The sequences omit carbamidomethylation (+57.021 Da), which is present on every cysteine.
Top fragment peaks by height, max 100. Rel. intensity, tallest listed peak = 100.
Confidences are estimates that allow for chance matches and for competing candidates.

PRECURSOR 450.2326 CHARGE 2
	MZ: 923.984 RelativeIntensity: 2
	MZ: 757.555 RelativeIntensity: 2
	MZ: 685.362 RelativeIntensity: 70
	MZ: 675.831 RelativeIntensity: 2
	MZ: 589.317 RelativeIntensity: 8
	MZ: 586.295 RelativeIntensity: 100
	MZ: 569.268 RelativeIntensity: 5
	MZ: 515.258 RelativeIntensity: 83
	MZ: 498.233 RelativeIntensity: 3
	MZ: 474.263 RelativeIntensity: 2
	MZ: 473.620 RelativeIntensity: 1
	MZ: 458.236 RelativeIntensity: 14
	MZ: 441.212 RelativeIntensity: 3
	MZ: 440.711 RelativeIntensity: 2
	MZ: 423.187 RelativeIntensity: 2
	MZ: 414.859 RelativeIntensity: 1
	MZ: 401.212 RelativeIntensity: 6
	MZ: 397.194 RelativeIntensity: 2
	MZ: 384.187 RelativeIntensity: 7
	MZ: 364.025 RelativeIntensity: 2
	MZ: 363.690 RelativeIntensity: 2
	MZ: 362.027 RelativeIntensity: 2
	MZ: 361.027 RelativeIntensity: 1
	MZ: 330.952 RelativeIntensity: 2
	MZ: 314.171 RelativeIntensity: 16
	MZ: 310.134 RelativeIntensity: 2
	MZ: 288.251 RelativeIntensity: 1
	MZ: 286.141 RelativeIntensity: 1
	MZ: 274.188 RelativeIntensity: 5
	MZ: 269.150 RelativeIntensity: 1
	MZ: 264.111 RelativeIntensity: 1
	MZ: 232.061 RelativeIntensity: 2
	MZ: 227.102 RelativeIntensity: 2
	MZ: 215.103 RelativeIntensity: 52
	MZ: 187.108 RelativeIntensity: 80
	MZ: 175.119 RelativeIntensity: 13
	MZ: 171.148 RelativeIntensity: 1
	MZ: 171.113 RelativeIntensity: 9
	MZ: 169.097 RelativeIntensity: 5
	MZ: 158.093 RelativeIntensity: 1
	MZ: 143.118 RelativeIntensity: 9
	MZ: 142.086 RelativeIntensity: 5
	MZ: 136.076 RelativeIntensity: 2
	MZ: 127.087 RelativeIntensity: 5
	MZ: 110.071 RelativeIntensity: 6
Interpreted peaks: 143.118 = internal VA-CO | 158.093 = y1-NH3 | 171.113 = internal VA | 175.119 = y1 | 187.108 = a2 | 215.103 = b2 | 227.102 = internal PE | 314.171 = b3 | 384.187 = y3-NH3 | 401.212 = y3 | 441.212 = y4-NH3 | 458.236 = y4 | 498.233 = y5-NH3 | 515.258 = y5 | 569.268 = y6-NH3 | 586.295 = y6 | 685.362 = y7
Top candidate: DVVAGGPER - 99%
Chemical formula: C37H62N12O14
Calculated monoisotopic mass: 898.4508 Da

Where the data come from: The biological source of the sample is Homo sapiens. The digest was prepared with trypsin. The fragments were produced by HCD.